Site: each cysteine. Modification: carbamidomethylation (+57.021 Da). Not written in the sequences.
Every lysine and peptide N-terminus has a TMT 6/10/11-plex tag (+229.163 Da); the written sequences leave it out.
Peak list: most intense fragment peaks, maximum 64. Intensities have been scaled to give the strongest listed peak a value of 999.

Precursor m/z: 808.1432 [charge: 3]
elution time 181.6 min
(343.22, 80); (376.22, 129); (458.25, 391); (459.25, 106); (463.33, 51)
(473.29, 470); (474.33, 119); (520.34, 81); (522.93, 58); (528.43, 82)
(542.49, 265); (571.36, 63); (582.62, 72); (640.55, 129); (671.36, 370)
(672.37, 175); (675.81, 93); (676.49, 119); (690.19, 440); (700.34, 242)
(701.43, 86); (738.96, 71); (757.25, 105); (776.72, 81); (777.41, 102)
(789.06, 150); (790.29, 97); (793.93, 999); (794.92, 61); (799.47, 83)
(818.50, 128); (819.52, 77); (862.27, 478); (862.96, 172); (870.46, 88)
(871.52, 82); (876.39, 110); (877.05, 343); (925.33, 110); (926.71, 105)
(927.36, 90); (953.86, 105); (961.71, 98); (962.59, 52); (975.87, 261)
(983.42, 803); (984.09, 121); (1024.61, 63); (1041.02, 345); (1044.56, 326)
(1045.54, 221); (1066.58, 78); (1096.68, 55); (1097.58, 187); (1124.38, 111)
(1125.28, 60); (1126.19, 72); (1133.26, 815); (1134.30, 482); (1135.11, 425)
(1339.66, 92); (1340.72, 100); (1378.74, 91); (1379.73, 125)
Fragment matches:
376.22  y(1)
473.29  y(2)
671.36  y(4)
818.50  y(5)
1044.56  y(7)
522.93  y(7)++
1339.66  y(10)
777.41  y(12)++
862.27  y(14)++
926.71  y(15)++
983.42  y(16)++
1041.02  y(17)++
343.22  b(1)
458.25  b(2)
571.36  b(3)
700.34  b(4)
757.25  b(5)
870.46  b(6)
927.36  b(7)
542.49  b(8)++
640.55  b(10)++
1378.74  b(11)
690.19  b(11)++
876.39  b(14)++
925.33  b(15)++
975.87  b(16)++
1066.58  b(8)-NH3
793.93  b(13)-H2O++
459.25  b(2) 13C
474.33  y(2) 13C
672.37  y(4) 13C
701.43  b(4) 13C
819.52  y(5) 13C
1045.54  y(7) 13C
Hits:
  LDLEGIGRPVVPEFPTPK	0.99
Modifications: only the fixed ones
Elemental formula: C107[13C]8H186N24[15N]2O30
Calculated mass: 2421.4037 Da
Mass error: +1.7 ppm
Share of listed intensity explained: 63%
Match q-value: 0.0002
Protein match: Transcription factor E2F2 (E2F2, Q14209)
Position in protein: 89-106
Species: Homo sapiens
Precursor neutral mass: 2421.408 Da
Residues whose order the peaks leave open: P9-V10, P12-E13

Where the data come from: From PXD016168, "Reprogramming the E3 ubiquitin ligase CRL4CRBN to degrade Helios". Sampled organism(s): Homo sapiens. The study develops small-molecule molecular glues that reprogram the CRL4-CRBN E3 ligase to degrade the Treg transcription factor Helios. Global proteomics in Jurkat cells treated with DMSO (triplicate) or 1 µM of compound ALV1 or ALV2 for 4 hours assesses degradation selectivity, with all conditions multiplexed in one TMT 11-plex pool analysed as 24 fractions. Sample details: run type: fraction series; strain: Jurkat; material: cells; health: T-cell acute lymphoblastic leukemia cell line; time: 4 hours; tmt channels: vehicle (DMSO) x3, ALV1 1 µM, ALV2 1 µM; fraction: 4. Protein cleavage by trypsin. Measured on Orbitrap Fusion Lumos (CID). Fragment tolerance: 0.5 m/z.